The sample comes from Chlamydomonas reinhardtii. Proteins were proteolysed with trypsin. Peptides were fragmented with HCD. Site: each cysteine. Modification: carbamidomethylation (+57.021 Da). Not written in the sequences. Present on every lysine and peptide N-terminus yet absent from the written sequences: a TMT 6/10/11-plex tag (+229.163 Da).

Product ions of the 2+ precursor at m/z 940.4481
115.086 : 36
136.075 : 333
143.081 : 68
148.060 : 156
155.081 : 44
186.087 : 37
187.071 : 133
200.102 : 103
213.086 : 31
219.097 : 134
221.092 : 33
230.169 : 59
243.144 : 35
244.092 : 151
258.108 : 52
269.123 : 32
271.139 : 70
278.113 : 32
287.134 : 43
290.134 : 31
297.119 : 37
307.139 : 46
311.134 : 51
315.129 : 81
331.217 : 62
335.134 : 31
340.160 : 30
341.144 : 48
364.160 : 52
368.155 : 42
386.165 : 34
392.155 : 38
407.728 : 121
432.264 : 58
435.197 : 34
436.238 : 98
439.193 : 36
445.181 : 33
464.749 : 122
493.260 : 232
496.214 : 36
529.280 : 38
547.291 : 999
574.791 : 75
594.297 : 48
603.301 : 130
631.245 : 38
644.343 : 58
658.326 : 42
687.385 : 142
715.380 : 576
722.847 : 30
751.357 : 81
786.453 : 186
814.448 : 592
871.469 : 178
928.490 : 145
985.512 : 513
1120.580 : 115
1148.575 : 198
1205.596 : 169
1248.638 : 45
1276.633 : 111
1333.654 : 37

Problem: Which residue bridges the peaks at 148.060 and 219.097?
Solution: The gap amounts to 71.037; the matching residue is alanine (A) at residue mass 71.037.

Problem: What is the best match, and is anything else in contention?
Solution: TTDPAVGGGYGAGEGAAAE [99%]

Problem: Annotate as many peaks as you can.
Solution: AA-CO internal at 115.086, Y immonium at 136.075, AA internal at 143.081, y_1 at 148.060, GAG internal at 186.087, GE internal at 187.071, GAA internal at 200.102, DP internal at 213.086, y_2 at 219.097, GY internal at 221.092, tag ion at 230.169, GEG internal at 244.092, AGE internal at 258.108, VGGG internal at 271.139, GGY internal at 278.113, y_3 at 290.134, GAGE internal at 315.129, b_1 at 331.217, GGGY internal at 335.134, b_2 at 432.264, b_3-H2O at 529.280, b_3 at 547.291, b_4 at 644.343, a_5 at 687.385, b_5 at 715.380, a_6 at 786.453, b_6 at 814.448, b_7 at 871.469, b_8 at 928.490, b_9 at 985.512, a_10 at 1120.580, b_10 at 1148.575, b_11 at 1205.596, a_12 at 1248.638, b_12 at 1276.633, b_13 at 1333.654

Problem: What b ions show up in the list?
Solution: b1, b2, b3, b4, b5, b6, b7, b8, b9, b10, b11, b12 and b13.